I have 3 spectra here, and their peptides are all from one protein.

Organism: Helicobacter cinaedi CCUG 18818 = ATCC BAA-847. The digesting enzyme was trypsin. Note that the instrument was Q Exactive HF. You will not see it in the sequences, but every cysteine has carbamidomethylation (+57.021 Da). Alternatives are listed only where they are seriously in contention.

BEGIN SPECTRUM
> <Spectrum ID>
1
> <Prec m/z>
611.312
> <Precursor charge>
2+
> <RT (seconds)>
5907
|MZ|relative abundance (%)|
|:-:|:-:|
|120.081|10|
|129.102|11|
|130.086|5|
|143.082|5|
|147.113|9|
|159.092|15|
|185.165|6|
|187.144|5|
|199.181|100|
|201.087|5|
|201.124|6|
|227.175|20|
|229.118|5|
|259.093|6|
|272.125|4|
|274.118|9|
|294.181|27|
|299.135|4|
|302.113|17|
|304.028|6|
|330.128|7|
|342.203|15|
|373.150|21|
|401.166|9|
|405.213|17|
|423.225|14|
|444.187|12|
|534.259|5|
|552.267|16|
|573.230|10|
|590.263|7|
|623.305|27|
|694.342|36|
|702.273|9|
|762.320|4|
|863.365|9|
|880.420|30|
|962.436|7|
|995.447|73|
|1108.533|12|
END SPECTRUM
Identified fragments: {"147.11": "y1 +K", "294.18": "y2 +F", "423.23": "y3 +E", "552.27": "y4 +E", "623.31": "y5 +A", "694.34": "y6 +A", "880.42": "y7 +W", "995.45": "y8 +D", "1108.53": "y9 +I", "227.18": "b2 +II", "342.20": "b3 +D", "129.10": "y1-H2O", "130.09": "y1-NH3", "405.21": "y3-H2O", "534.26": "y4-H2O", "199.18": "a2", "143.08": "AA internal", "201.09": "AE internal", "201.12": "ID-CO internal", "229.12": "ID internal", "259.09": "EE internal", "272.13": "AAE internal", "274.12": "DW-CO internal", "302.11": "DW internal", "330.13": "AEE internal", "373.15": "DWA internal", "401.17": "AAEE internal", "444.19": "DWAA internal", "120.08": "imm(F)", "159.09": "imm(W)"}
Call: IIDWAAEEFK [almost certain]

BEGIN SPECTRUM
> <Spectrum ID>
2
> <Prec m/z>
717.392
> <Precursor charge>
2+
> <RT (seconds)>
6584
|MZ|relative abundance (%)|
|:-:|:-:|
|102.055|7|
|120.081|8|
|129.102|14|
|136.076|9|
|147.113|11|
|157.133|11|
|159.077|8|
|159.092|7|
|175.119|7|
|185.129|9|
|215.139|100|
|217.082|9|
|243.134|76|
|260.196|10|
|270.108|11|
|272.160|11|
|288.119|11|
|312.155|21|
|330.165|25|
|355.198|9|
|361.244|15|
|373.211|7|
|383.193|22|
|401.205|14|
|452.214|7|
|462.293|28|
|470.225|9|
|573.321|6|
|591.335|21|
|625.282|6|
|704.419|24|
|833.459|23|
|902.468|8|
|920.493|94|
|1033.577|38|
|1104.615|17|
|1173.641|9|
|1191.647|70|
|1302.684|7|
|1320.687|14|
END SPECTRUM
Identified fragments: {"147.11": "y1 +K", "260.20": "y2 +L", "361.24": "y3 +T", "462.29": "y4 +T", "591.34": "y5 +E", "704.42": "y6 +L", "833.46": "y7 +E", "920.49": "y8 +S", "1033.58": "y9 +L", "1104.62": "y10 +A", "1191.65": "y11 +S", "1320.69": "y12 +E", "243.13": "b2 +IE", "330.17": "b3 +S", "401.21": "b4 +A", "129.10": "y1-H2O", "573.32": "y5-H2O", "1173.64": "y11-H2O", "1302.68": "y12-H2O", "312.16": "b3-H2O", "383.19": "b4-H2O", "215.14": "a2", "373.21": "a4", "157.13": "AL-CO internal", "159.08": "SA internal", "185.13": "AL internal", "217.08": "ES internal", "270.11": "ESA-H2O internal", "272.16": "SAL internal", "288.12": "ESA internal", "102.06": "imm(E)"}
Call: IESALSELETTLK [almost certain]

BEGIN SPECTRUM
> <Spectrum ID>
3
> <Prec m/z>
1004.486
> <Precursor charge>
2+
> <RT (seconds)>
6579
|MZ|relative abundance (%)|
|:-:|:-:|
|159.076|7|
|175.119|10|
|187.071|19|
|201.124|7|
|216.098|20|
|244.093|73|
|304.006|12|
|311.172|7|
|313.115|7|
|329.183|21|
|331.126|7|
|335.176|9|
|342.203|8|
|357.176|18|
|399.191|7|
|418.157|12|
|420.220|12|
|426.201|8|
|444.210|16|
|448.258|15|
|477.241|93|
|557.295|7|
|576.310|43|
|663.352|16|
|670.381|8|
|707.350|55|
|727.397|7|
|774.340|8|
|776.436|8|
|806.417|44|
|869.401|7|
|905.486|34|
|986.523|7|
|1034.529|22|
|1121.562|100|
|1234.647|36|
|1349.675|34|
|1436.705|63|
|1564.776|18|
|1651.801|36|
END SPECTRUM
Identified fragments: {"175.12": "y1 +R", "420.22": "y4 +GST", "477.24": "y5 +G", "576.31": "y6 +V", "707.35": "y7 +M", "806.42": "y8 +V", "905.49": "y9 +V", "1034.53": "y10 +E", "1121.56": "y11 +S", "1234.65": "y12 +I", "1349.68": "y13 +D", "1436.71": "y14 +S", "1564.78": "y15 +Q", "1651.80": "y16 +S", "187.07": "b2 +DA", "244.09": "b3 +G", "357.18": "b4 +L", "444.21": "b5 +S", "426.20": "b5-H2O", "869.40": "b9-H2O", "159.08": "a2", "216.10": "a3", "329.18": "a4", "201.12": "LS internal", "313.12": "QSD-H2O internal", "331.13": "QSD internal", "418.16": "SQSD internal"}
Call: DAGLSQSDISEVVMVGGSTR [almost certain]

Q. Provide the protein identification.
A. Chaperone protein DnaK (dnaK, A0AAI8MM49).

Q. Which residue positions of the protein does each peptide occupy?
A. IIDWAAEEFK (230-239), DAGLSQSDISEVVMVGGSTR (320-339), IESALSELETTLK (559-571).

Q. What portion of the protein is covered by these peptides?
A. The sequence coverage is 43 of 625 residues, equal to 7%.